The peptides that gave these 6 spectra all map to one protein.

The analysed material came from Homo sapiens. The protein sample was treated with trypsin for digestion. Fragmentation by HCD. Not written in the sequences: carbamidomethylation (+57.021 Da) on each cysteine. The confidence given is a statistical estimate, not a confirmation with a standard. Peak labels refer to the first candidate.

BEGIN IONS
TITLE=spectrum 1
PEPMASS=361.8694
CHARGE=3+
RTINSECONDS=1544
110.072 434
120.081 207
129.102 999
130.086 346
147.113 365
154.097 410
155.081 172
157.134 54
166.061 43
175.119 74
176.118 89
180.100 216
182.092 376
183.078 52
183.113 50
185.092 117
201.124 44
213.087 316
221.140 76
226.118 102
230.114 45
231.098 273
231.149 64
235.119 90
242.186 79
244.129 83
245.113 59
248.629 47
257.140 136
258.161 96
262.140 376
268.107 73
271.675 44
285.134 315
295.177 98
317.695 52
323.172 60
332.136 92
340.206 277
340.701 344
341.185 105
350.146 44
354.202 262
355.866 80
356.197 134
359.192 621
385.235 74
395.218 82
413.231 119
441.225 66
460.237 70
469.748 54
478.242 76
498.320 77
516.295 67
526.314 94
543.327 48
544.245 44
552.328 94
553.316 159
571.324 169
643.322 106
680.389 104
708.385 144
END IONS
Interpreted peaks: 147.113: y1 | 262.140: y2 | 359.192: y3 | 180.100: y3(2+) | 248.629: y4(2+) | 643.322: y5 | 129.102: y1-18 | 130.086: y1-17 | 244.129: y2-18 | 245.113: y2-17 | 341.185: y3-18 | 478.242: y4-18 | 182.092: b2-18 | 183.078: b2-17 | 295.177: b3-18 | 571.324: b5-17 | 708.385: b6-17 | 354.202: b6-18(2+) | 355.866: parent-18(3+) | 356.197: parent-17(3+) | 185.092: internal-PD-28 | 213.087: internal-PD | 235.119: internal-HP | 242.186: internal-LK | 257.140: internal-FH-28 | 285.134: internal-FH | 350.146: internal-HPD | 413.231: internal-KFH | 526.314: internal-LKFH | 110.072: Imm-H | 120.081: Imm-F
Candidate peptides:
1. QALKFHPDK | 99%

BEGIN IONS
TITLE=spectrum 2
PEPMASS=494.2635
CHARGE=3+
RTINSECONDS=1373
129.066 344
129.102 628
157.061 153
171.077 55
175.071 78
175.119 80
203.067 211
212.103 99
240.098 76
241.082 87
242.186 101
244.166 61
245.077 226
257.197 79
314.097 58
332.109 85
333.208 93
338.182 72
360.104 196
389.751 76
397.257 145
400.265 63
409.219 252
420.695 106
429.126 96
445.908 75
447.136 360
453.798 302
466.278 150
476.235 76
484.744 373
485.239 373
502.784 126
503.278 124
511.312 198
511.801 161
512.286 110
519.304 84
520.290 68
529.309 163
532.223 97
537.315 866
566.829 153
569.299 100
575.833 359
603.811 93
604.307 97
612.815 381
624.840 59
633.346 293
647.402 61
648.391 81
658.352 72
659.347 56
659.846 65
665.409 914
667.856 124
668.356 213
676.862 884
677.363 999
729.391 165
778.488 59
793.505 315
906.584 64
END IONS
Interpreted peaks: 466.278: y3 | 537.315: y4 | 665.409: y5 | 333.208: y5(2+) | 793.505: y6 | 397.257: y6(2+) | 906.584: y7 | 453.798: y7(2+) | 511.312: y8(2+) | 575.833: y9(2+) | 633.346: y10(2+) | 676.862: y11(2+) | 129.066: b2 | 129.102: y1-18 | 519.304: y4-18 | 520.290: y4-17 | 566.829: y9-18(2+) | 667.856: y11-18(2+) | 668.356: y11-17(2+) | 175.071: internal-SD-28 | 203.067: internal-SD | 242.186: internal-IK | 245.077: internal-DE | 257.197: internal-KK | 314.097: internal-SDE-18 | 332.109: internal-SDE | 360.104: internal-DED | 447.136: internal-SDED | 677.363: y11(2+) iso1
Candidate peptides:
1. GASDEDIKKAYRK | 99%

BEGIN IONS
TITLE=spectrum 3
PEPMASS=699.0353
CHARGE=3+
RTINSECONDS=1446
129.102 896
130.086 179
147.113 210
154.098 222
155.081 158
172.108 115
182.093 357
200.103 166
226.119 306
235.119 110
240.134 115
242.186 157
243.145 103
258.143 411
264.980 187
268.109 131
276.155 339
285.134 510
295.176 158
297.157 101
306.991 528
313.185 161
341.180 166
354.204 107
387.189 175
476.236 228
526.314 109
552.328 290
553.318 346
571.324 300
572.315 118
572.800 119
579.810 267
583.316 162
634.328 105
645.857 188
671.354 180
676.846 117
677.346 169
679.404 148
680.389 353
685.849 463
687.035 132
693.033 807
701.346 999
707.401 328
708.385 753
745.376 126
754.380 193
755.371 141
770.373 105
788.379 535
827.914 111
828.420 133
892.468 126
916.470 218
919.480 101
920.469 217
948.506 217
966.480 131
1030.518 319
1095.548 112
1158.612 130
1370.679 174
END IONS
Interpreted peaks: 147.113: y1 | 276.155: y2 | 476.236: y4 | 701.346: y6 | 788.379: y7 | 916.470: y8 | 1030.518: y9 | 1158.612: y10 | 579.810: y10(2+) | 685.849: y12(2+) | 754.380: y13(2+) | 827.914: y14(2+) | 948.506: y16(2+) | 200.103: b2 | 313.185: b3 | 129.102: y1-18 | 130.086: y1-17 | 258.143: y2-18 | 387.189: y3-18 | 770.373: y7-18 | 676.846: y12-18(2+) | 745.376: y13-18(2+) | 182.093: b2-18 | 295.176: b3-18 | 571.324: b5-17 | 707.401: b6-18 | 708.385: b6-17 | 354.204: b6-18(2+) | 919.480: b8-18 | 920.469: b8-17 | 645.857: b11-17(2+) | 966.480: b17-17(2+) | 172.108: a2 | 693.033: parent-18(3+) | 226.119: internal-PQ | 235.119: internal-HP | 242.186: internal-LK | 243.145: internal-KN | 285.134: internal-FH | 297.157: internal-PQA | 341.180: internal-PDK | 526.314: internal-LKFH | 583.316: internal-PDKNK | 677.346: y12-18(2+) iso1 | 828.420: y14(2+) iso1
Candidate peptides:
1. QALKFHPDKNKSPQAEEK | 99%

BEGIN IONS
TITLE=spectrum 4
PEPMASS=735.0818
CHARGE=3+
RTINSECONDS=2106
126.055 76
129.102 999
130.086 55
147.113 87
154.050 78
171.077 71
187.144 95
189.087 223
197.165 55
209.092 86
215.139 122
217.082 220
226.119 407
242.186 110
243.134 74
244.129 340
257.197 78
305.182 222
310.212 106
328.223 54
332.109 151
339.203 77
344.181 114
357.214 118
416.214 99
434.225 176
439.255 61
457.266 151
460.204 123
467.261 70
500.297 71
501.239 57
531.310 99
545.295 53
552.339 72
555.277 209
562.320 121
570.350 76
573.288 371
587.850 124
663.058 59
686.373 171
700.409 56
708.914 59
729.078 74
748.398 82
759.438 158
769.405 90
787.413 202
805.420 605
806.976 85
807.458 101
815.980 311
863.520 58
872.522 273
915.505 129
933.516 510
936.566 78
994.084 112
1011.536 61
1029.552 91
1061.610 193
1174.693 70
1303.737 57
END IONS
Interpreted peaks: 147.113: y1 | 305.182: y3 | 434.225: y4 | 562.320: y5 | 748.398: y6 | 805.420: y7 | 933.516: y8 | 467.261: y8(2+) | 1061.610: y9 | 531.310: y9(2+) | 1174.693: y10 | 587.850: y10(2+) | 1303.737: y11 | 708.914: y12(2+) | 759.438: y13(2+) | 815.980: y14(2+) | 872.522: y15(2+) | 936.566: y16(2+) | 994.084: y17(2+) | 663.058: y17(3+) | 217.082: b2 | 332.109: b3 | 460.204: b4 | 573.288: b5 | 686.373: b6 | 787.413: b7 | 1029.552: b9 | 129.102: y1-18 | 130.086: y1-17 | 416.214: y4-18 | 545.295: y5-17 | 915.505: y8-18 | 806.976: y14-18(2+) | 863.520: y15-18(2+) | 555.277: b5-18 | 769.405: b7-18 | 1011.536: b9-18 | 189.087: a2 | 729.078: parent-18(3+) | 187.144: internal-LT-28 | 215.139: internal-LT | 242.186: internal-KI | 243.134: internal-IE | 244.129: internal-DK | 257.197: internal-KK | 310.212: internal-ILT-18 | 328.223: internal-ILT | 344.181: internal-TIE | 357.214: internal-DKI | 457.266: internal-LTIE | 500.297: internal-KKGW
Candidate peptides:
1. SEDKILTIEIKKGWKEGTK | 99%

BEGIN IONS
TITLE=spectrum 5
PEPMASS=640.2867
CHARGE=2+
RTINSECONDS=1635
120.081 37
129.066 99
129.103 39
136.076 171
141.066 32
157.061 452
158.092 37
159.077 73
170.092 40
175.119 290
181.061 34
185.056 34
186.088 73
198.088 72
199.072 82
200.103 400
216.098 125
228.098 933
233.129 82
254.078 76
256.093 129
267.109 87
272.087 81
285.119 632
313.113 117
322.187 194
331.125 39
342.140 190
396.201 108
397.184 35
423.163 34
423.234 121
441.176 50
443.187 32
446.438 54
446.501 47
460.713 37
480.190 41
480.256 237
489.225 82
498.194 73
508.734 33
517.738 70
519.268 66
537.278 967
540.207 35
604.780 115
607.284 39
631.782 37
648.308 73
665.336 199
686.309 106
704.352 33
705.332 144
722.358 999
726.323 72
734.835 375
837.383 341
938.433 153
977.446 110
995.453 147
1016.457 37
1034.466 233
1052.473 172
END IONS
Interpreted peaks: 175.119: y1 | 322.187: y2 | 423.234: y3 | 480.256: y4 | 537.278: y5 | 665.336: y6 | 722.358: y7 | 837.383: y8 | 938.433: y9 | 995.453: y10 | 1052.473: y11 | 157.061: b2 | 228.098: b3 | 285.119: b4 | 342.140: b5 | 443.187: b6 | 158.092: y1-17 | 519.268: y5-18 | 648.308: y6-17 | 704.352: y7-18 | 705.332: y7-17 | 460.713: y9-18(2+) | 977.446: y10-18 | 489.225: y10-18(2+) | 1034.466: y11-18 | 517.738: y11-18(2+) | 267.109: b4-18 | 540.207: b7-18 | 129.066: a2 | 200.103: a3 | 141.066: internal-GT-18 | 159.077: internal-GT | 186.088: internal-GQ | 198.088: internal-GGT-18 | 216.098: internal-GGT | 331.125: internal-GGTD | 120.081: Imm-F
Candidate peptides:
1. (+42.01)-GGAGGTDGQGGTFR | 99%

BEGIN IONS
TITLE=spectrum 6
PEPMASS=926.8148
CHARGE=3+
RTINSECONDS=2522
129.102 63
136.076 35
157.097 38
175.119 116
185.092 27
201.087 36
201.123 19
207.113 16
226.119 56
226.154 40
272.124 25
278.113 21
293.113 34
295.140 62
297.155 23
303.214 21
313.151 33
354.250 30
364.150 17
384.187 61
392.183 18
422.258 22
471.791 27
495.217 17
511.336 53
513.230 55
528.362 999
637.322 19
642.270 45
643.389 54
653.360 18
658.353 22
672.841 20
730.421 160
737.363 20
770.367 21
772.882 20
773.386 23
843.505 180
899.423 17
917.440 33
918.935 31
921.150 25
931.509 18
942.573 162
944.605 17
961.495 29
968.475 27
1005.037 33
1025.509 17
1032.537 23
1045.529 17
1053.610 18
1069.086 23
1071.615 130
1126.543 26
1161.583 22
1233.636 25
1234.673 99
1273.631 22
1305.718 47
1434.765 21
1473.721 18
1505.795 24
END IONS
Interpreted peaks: 175.119: y1 | 303.214: y2 | 528.362: y4 | 643.389: y5 | 730.421: y6 | 843.505: y7 | 422.258: y7(2+) | 942.573: y8 | 471.791: y8(2+) | 1071.615: y9 | 1234.673: y10 | 1305.718: y11 | 653.360: y11(2+) | 1434.765: y12 | 1505.795: y13 | 931.509: y16(2+) | 1005.037: y17(2+) | 1069.086: y18(2+) | 1233.636: y21(2+) | 185.092: b2 | 313.151: b3 | 384.187: b4 | 513.230: b5 | 642.270: b6 | 770.367: b7 | 917.440: b8 | 1045.529: b9 | 1273.631: b11 | 637.322: b11(2+) | 672.841: b12(2+) | 1473.721: b13 | 737.363: b13(2+) | 772.882: b14(2+) | 918.935: b16(2+) | 968.475: b17(2+) | 511.336: y4-17 | 1053.610: y9-18 | 295.140: b3-18 | 495.217: b5-18 | 899.423: b8-18 | 157.097: a2 | 201.087: internal-AE | 201.123: internal-LS | 226.119: internal-PQ | 226.154: internal-PK | 272.124: internal-AEA | 293.113: internal-YE | 297.155: internal-PQA | 354.250: internal-PKK | 364.150: internal-EAY | 392.183: internal-YEV | 136.076: Imm-Y | 773.386: b14(2+) iso1
Candidate peptides:
1. SPQAEEKFKEVAEAYEVLSDPKKR | 99%

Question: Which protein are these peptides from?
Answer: DnaJ homolog subfamily B member 4 (DNAJB4, Q9UDY4).

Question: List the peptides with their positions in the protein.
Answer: GASDEDIKKAYRK (14-26), QALKFHPDK (27-35), QALKFHPDKNKSPQAEEK (27-44), SPQAEEKFKEVAEAYEVLSDPKKR (38-61), GGAGGTDGQGGTFR (74-87), SEDKILTIEIKKGWKEGTK (195-213).

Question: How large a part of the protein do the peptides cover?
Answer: Sequence coverage: 81/337 residues, 24%.